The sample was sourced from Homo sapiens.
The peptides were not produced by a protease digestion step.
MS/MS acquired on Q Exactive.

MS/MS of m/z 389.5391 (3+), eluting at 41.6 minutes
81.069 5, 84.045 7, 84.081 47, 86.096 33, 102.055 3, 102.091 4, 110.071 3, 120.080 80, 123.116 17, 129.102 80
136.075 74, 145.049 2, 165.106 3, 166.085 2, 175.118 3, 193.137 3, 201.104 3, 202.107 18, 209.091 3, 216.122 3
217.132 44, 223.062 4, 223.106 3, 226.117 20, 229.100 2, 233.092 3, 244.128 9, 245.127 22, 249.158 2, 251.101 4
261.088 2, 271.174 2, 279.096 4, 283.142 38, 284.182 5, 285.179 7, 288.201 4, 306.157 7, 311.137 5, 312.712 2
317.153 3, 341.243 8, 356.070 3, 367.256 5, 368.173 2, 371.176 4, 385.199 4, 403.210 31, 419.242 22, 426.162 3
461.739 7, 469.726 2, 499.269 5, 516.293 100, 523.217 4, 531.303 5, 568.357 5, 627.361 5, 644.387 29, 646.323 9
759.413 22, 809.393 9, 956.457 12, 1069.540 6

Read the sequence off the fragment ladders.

Converting the precursor at m/z 389.5391 (3+) to neutral mass gives 1165.595 Da.

y series | from C-terminus | start H2O + H+ (19.018):
y2 288.201: +269.183 = a gap that may be L/I + R (this step gives no order)
y3 419.242: +131.041 = M
y4 516.293: +97.051 = P
y5 644.387: +128.094 = K
y6 759.413: +115.026 = D
y8 1069.540: +310.127 = a gap that may be F + Y (this step gives no order)
Step from the last y ion to MH+: 97.06 = P

b series, read from the N-terminus, starting from a proton (1.007):
b2 245.127: +244.120 = a gap that may be F + P, or L/I + M (this step gives no order)
b4 523.217: +278.090 = a gap that may be D + Y, or F + M, or M + M(+15.99) (this step gives no order)

Across the two ladders, b 245.127 to the complement of y 1069.540: 147.06 = F
Across the two ladders, b 245.127 to the complement of y 759.413: 163.07 = Y

These singly charged ions give only part of the sequence: PFYDKPM[gap 269.183].

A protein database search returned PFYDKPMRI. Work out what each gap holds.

269.183 Da is RI, whose residues add up to 269.185.
Total: 1165.595 Da calculated, 1165.595 Da from the precursor.

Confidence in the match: 0.99
Marked peaks: imm K-NH3 at 84.081; imm L/I at 86.096; imm F at 120.080; imm Y at 136.075; internal-PM-CO at 201.104; a2 at 217.132; internal-PM at 229.100; internal-DK at 244.128; b2 at 245.127; internal-YD-CO at 251.101; y2-NH3 at 271.174; internal-YD at 279.096; internal-FY-CO at 283.142; y2 at 288.201; internal-FY at 311.137; b5-H2O++ at 317.153; internal-PMR at 385.199; y3 at 419.242; internal-FYD at 426.162; y7++ at 461.739; y4-NH3 at 499.269; y4 at 516.293; b4 at 523.217; y5-NH3 at 627.361; y5 at 644.387; y6 at 759.413; y8 at 1069.540